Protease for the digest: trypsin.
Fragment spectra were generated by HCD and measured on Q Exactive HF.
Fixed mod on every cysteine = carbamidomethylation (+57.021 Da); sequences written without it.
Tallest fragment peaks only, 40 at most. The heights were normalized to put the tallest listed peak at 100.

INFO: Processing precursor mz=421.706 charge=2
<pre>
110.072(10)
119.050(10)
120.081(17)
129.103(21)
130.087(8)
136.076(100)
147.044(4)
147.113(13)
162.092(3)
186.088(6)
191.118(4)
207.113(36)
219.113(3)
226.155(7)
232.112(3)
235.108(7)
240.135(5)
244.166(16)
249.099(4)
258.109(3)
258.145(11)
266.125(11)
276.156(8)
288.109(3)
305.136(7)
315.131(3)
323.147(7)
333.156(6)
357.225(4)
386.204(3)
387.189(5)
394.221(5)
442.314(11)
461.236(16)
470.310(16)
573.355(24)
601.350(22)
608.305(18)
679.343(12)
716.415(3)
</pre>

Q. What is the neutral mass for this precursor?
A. By the relation M = (m/z − 1.00728) × 2, M is 841.397 Da.

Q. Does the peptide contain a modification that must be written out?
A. None to report.

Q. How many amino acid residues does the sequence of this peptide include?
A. 7 amino acid residues.

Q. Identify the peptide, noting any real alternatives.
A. YAFGQEK (99%)

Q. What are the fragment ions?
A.
- 147.113: y1
- 276.156: y2
- 461.236: y4
- 608.305: y5
- 679.343: y6
- 235.108: b2
- 129.103: y1-H2O
- 130.087: y1-NH3
- 258.145: y2-H2O
- 386.204: y3-H2O
- 387.189: y3-NH3
- 207.113: a2
- 186.088: internal GQ
- 191.118: internal AF-CO
- 219.113: internal AF
- 258.109: internal QE
- 315.131: internal GQE
- 333.156: internal FGQ
- 120.081: immonium F
- 136.076: immonium Y